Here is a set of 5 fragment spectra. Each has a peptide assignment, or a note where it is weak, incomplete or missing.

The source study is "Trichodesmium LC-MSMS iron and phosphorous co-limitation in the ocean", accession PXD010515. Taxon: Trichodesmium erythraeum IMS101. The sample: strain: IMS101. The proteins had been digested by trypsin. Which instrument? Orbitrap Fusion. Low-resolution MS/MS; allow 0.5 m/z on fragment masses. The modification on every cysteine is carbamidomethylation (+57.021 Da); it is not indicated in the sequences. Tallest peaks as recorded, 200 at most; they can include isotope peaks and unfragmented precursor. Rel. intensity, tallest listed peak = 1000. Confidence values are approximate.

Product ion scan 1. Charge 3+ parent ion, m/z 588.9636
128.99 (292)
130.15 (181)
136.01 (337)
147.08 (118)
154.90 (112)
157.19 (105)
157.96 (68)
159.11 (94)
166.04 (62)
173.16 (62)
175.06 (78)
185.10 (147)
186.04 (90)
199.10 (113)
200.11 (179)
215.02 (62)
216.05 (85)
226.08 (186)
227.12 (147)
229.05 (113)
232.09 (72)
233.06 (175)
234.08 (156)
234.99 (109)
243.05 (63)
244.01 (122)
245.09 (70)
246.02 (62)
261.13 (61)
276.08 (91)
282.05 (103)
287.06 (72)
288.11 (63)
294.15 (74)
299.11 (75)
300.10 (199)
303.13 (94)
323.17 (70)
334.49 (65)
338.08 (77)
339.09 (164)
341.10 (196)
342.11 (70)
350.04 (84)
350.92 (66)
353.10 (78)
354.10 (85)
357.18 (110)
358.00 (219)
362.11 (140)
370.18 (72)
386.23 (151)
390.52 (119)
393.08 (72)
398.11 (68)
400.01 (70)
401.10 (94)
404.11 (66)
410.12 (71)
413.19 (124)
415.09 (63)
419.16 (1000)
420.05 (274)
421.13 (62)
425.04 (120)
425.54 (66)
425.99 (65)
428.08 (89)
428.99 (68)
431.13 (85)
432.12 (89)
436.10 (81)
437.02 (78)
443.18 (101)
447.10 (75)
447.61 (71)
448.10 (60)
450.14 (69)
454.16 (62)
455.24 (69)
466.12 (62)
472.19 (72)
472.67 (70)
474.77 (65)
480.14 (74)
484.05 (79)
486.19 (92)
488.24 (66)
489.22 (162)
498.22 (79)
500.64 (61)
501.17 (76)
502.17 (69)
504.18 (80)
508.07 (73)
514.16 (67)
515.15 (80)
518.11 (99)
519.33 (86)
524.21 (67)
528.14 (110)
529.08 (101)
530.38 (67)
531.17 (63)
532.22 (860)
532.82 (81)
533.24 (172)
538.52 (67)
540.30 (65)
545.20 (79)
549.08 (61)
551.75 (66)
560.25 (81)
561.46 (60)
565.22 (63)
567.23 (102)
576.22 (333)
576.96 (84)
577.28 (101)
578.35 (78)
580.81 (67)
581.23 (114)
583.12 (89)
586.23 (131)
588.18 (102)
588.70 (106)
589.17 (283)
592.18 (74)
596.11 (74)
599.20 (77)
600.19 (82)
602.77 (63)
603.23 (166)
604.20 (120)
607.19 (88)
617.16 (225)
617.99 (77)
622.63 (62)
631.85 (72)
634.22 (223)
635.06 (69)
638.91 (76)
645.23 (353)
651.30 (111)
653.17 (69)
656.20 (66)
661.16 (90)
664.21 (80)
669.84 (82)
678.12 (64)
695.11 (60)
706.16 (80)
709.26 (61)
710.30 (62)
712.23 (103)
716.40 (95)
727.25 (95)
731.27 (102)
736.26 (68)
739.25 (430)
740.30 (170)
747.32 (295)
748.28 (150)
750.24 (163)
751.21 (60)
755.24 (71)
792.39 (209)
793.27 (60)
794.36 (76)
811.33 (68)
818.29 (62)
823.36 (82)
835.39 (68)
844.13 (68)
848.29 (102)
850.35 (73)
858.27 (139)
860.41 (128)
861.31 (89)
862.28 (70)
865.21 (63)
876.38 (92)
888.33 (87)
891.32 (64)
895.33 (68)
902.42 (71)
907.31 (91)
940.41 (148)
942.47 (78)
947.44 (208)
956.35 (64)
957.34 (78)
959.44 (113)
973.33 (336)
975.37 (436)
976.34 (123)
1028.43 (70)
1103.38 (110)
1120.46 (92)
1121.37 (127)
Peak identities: 147.08 -> y1 +K; 234.08 -> y2 +S; 362.11 -> y4 +GA; 419.16 -> y5 +G; 532.22 -> y6 +I; 645.23 -> y7 +L; 792.39 -> y8 +F; 244.01 -> b2 +DK; 357.18 -> b3 +L; 472.19 -> b4 +N(deam); 586.23 -> b6 +GG; 386.23 -> b8^2+ +QG; 858.27 -> b9 +S; 973.33 -> b10 +D; 1120.46 -> b11 +F; 128.99 -> y1-18; 287.06 -> y3-18; 401.10 -> y5-18; 226.08 -> b2-18; 339.09 -> b3-18; 216.05 -> a2 or y2-18; 420.05 -> y5 13C; 793.27 -> y8 13C
First choice: DKLN(deam)GGQGSDFLIGGASK
Confidence: 0.90
Runners-up: none close
Modified residues: deamidation on N4 | Elemental formula: C75H121N21O28 | Theoretical neutral mass: 1763.8690 Da | Cleavages seen: 13 of 17 | Protein's organism: Trichodesmium erythraeum

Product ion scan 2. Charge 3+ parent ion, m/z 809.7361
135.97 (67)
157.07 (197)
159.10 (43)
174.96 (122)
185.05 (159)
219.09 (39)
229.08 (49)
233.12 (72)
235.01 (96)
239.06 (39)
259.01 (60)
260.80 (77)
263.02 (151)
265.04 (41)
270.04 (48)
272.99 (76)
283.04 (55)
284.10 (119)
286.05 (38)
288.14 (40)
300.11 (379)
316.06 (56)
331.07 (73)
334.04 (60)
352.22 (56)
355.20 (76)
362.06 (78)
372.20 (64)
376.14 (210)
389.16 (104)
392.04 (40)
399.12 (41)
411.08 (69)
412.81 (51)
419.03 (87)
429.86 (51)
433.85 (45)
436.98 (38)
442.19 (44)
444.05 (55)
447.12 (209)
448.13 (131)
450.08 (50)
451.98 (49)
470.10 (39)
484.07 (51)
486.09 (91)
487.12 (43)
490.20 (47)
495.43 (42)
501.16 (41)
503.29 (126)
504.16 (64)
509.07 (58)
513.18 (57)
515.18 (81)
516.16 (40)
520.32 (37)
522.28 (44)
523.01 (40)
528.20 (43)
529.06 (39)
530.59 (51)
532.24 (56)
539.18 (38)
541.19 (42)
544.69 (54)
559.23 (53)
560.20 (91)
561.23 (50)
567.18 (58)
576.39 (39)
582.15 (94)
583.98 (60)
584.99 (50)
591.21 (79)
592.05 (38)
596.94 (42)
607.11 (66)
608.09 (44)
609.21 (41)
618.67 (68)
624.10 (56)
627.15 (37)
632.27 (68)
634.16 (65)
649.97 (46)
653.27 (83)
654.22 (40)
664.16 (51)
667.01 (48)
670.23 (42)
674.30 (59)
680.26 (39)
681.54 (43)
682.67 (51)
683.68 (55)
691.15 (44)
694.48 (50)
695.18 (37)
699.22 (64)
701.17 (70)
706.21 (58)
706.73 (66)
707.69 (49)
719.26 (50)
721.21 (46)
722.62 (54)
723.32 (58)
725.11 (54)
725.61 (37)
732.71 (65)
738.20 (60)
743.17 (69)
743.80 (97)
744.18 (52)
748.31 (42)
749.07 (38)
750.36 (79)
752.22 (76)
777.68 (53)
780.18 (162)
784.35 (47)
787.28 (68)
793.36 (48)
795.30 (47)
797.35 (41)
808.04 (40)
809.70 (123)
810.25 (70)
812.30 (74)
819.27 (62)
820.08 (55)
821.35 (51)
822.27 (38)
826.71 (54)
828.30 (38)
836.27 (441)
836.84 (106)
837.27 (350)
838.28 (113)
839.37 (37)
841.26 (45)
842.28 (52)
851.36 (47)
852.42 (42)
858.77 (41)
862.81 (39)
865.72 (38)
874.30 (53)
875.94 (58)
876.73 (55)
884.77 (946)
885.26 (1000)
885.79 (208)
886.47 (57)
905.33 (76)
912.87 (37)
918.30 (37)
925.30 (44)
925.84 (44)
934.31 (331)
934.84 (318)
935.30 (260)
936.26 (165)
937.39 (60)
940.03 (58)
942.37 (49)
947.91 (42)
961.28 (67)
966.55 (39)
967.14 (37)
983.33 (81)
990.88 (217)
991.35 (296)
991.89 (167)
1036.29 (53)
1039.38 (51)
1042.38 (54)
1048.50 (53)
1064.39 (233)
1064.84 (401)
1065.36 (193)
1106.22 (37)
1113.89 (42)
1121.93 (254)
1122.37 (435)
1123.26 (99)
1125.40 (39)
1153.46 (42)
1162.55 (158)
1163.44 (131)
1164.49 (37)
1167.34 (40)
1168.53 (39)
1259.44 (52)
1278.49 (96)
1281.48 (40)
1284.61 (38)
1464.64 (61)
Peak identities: 174.96 -> y1 +R; 288.14 -> y2 +I; 389.16 -> y3 +T; 503.29 -> y4 +N; 632.27 -> y5 +E; 1048.50 -> y9; 1162.55 -> y10 +N; 582.15 -> y10^2+; 743.80 -> y12^2+ +WD(na); 836.84 -> y14^2+ +GE; 885.26 -> y15^2+ +P; 934.31 -> y16^2+ +V; 991.35 -> y17^2+ +I; 1064.84 -> y18^2+ +F; 1122.37 -> y19^2+ +D; 185.05 -> b2 +AL; 300.11 -> b3 +D; 447.12 -> b4 +F; 560.20 -> b5 +I; 942.37 -> b9; 157.07 -> a2 or y1-18; 159.10 -> imm(W); 1163.44 -> y10 13C
First choice: ALDFIVPGEWDNLVGFENTIR + a sodium ion in place of a proton (+21.982 Da) (site open)
Confidence: 0.90
Runners-up: none close
Protein's organism: Trichodesmium erythraeum

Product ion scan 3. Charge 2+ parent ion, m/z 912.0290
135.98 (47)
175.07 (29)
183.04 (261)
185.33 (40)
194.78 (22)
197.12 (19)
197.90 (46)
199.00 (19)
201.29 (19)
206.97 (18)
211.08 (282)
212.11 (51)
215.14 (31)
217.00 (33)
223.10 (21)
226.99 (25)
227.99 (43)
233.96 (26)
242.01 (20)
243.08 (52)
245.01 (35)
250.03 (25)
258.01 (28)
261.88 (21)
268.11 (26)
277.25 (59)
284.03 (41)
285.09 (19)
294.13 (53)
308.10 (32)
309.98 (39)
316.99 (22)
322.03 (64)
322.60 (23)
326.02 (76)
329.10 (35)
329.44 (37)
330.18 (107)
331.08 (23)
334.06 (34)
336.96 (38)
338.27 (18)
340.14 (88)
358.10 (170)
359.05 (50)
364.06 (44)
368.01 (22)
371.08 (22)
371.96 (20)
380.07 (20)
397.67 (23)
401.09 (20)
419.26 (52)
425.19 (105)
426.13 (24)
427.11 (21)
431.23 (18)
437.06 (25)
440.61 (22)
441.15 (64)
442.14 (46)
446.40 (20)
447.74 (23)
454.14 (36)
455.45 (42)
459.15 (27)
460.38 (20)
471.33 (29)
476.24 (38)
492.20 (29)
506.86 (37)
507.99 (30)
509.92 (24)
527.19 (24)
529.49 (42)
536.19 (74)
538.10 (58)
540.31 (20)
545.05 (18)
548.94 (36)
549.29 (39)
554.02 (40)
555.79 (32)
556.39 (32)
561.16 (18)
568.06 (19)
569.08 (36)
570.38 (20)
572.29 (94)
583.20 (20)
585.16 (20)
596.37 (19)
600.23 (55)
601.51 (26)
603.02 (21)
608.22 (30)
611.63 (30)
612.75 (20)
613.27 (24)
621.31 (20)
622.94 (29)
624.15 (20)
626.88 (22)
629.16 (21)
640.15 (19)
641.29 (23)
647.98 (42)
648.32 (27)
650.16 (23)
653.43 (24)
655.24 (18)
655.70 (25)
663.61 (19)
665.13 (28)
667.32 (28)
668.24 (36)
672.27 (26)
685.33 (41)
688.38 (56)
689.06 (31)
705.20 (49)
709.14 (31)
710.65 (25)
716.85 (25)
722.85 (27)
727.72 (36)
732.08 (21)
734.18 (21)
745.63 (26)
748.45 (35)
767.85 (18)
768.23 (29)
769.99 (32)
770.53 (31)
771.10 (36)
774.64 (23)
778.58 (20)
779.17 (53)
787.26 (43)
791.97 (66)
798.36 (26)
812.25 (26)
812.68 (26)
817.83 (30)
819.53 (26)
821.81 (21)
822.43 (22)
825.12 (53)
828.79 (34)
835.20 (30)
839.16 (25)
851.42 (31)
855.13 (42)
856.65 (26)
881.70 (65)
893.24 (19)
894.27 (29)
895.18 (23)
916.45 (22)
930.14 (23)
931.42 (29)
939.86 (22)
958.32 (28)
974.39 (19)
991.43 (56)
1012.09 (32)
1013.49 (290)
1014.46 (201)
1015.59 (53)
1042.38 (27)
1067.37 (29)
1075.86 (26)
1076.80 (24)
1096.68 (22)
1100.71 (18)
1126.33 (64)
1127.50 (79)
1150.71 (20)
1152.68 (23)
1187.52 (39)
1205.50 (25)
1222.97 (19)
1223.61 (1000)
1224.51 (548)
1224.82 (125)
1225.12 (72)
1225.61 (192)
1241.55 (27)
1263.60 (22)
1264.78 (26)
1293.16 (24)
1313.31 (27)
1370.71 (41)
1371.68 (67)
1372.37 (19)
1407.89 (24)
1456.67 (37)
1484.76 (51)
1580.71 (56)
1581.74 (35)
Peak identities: 175.07 -> y1 +R; 329.10 -> y3 +PG; 476.24 -> y4 +F; 688.38 -> y6 +VL; 916.45 -> y8 +EV; 1013.49 -> y9 +P; 1223.61 -> y11 +PL; 1370.71 -> y12 +F; 243.08 -> b2 +EL; 340.14 -> b3 +P; 600.23 -> b5 +LF; 322.03 -> b3-18; 425.19 -> a4; 572.29 -> a5 or y5-17; 1014.46 -> y9 13C; 1224.51 -> y11 13C
First choice: ELPLFPLPEVVLFPGR
Confidence: 0.99
Runners-up: none close
Modified residues: none | Elemental formula: C90H139N19O21 | Theoretical neutral mass: 1822.0393 Da | Cleavages seen: 10 of 15 | Protein's organism: Trichodesmium erythraeum

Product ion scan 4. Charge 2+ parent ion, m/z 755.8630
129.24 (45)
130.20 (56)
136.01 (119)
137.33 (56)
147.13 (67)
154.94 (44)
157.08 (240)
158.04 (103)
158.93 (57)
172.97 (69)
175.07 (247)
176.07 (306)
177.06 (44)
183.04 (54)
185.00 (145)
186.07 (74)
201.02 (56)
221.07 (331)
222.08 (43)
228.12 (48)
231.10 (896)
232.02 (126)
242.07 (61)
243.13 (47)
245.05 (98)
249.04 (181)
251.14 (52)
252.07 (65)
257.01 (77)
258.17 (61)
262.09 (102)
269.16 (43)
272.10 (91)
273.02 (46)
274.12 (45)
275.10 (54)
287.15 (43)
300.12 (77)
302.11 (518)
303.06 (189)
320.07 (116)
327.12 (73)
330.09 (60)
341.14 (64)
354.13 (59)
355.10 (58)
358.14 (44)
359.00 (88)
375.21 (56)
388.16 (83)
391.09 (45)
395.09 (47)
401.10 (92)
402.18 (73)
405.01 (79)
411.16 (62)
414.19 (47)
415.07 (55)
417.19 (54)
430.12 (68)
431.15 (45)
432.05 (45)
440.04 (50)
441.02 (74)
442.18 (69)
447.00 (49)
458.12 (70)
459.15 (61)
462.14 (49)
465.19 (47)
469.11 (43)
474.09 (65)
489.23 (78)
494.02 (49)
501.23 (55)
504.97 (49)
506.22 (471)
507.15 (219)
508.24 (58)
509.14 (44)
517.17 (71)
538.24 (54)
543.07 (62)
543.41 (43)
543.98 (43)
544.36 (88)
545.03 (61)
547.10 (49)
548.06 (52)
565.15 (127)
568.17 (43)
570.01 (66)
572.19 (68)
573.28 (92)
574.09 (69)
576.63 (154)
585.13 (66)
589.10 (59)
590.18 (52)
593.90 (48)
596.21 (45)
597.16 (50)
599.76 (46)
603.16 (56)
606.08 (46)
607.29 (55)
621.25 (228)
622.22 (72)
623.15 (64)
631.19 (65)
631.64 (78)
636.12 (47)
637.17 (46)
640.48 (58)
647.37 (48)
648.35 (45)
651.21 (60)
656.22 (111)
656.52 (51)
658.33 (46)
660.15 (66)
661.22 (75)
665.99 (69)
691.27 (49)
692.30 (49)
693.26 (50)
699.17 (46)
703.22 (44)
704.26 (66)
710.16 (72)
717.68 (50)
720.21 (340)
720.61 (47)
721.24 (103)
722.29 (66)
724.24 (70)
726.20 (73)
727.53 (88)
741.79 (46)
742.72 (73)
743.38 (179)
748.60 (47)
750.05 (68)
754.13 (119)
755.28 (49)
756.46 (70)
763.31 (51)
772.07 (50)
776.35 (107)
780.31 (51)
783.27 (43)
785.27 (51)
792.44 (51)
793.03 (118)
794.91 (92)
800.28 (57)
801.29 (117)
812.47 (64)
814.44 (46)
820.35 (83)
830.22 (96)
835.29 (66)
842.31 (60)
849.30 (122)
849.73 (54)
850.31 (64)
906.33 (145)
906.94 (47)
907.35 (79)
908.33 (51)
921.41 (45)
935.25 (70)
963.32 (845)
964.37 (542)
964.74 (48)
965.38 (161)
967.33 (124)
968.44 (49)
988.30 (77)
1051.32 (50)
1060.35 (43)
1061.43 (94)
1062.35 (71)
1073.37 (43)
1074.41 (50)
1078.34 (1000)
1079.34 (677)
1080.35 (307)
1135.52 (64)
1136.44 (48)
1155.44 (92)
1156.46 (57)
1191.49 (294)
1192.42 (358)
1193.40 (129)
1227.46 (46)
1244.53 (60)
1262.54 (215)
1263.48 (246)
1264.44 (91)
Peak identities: 175.07 -> y1 +R; 262.09 -> y2 +S; 375.21 -> y3 +L; 506.22 -> y4 +M; 621.25 -> y5 +D; 720.21 -> y6 +V; 849.30 -> y7 +E; 906.33 -> y8 +G; 963.32 -> y9 +G; 1078.34 -> y10 +N(deam); 1191.49 -> y11 +L; 1262.54 -> y12 +A; 249.04 -> b2 +FT; 320.07 -> b3 +A; 157.08 -> y1-18; 245.05 -> y2-17; 358.14 -> y3-17; 1061.43 -> y10-17; 1244.53 -> y12-18; 231.10 -> b2-18; 302.11 -> b3-18; 221.07 -> a2; 622.22 -> y5 13C; 964.37 -> y9 13C; 1062.35 -> y10-17 13C; 1079.34 -> y10 13C
First choice: FTALN(deam)GGEVDMLSR
Confidence: 0.90
Runners-up: none close
Modified residues: deamidation on N5 | Elemental formula: C64H103N17O23S | Theoretical neutral mass: 1509.7133 Da | Cleavages seen: 12 of 13 | Protein's organism: Trichodesmium erythraeum

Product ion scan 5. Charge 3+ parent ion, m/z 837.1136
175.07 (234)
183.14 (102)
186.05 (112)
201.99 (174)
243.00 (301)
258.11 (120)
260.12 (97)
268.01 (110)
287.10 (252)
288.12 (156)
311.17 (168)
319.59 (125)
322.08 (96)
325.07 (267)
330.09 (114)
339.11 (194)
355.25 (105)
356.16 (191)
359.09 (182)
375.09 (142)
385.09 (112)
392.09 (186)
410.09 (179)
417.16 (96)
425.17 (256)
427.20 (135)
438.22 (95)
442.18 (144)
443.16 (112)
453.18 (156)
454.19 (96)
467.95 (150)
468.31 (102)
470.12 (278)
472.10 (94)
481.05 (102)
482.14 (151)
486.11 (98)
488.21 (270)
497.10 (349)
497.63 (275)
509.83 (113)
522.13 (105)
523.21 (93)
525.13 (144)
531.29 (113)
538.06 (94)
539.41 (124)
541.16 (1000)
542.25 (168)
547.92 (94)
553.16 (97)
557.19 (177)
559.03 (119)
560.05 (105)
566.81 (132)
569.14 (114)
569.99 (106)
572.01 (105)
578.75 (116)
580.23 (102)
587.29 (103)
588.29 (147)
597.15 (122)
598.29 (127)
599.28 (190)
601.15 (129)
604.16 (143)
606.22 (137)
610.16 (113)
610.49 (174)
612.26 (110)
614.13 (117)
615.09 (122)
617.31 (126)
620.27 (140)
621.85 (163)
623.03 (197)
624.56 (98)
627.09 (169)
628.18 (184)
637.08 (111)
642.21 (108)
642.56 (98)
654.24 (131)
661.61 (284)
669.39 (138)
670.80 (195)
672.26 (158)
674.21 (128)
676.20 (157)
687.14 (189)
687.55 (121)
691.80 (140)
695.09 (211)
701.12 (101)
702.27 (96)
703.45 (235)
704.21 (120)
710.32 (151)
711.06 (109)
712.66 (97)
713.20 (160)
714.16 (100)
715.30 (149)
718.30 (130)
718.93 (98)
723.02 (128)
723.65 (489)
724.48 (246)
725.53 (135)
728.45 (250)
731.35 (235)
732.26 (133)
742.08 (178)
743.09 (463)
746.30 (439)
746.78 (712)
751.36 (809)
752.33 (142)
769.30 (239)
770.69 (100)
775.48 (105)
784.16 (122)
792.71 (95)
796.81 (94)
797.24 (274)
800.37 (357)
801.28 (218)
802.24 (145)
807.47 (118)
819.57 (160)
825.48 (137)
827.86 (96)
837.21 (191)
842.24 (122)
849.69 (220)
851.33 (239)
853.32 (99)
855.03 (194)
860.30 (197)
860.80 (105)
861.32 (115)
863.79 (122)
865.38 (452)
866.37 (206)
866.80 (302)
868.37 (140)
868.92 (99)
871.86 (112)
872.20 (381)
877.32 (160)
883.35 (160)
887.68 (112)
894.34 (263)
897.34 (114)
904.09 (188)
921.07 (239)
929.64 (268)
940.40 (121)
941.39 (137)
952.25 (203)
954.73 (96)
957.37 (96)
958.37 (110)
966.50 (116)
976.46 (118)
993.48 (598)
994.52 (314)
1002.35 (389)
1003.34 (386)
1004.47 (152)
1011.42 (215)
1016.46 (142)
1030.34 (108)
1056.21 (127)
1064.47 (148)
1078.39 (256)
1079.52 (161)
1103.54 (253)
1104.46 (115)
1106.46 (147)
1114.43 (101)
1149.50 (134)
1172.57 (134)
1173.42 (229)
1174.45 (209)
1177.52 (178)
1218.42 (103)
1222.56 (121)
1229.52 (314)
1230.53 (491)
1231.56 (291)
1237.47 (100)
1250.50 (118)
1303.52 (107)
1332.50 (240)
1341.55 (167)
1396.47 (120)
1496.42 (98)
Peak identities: 375.09 -> y3 +VEK; 488.21 -> y4 +I; 587.29 -> y5 +V; 731.35 -> y7 +GS; 860.30 -> y8 +E; 1016.46 -> y10 +GV; 1103.54 -> y11 +S; 1332.50 -> y13 +NN(deam); 541.16 -> b5; 751.36 -> b7 +PL; 865.38 -> b8 +N; 993.48 -> b9 +Q; 497.10 -> b9^2+; 1106.46 -> b10 +I; 825.48 -> b16^2+; 453.18 -> b4-17; 620.27 -> b6-18; 1011.42 -> b20^2+ or y20-18^2+; 1177.52 -> b11 or y23^2+; 542.25 -> b5 13C; 732.26 -> y7 13C; 752.33 -> b7 13C; 866.37 -> b8 13C; 994.52 -> b9 13C; 1104.46 -> y11 13C
First choice: RALEAPLNQIANN(deam)SGVEGSVIVEK
Confidence: 0.55
Runners-up: RALEAPLNQIAN(deam)NSGVEGSVIVEK (confidence 0.45)
The doubt is over which residue is modified.
Protein's organism: Trichodesmium erythraeum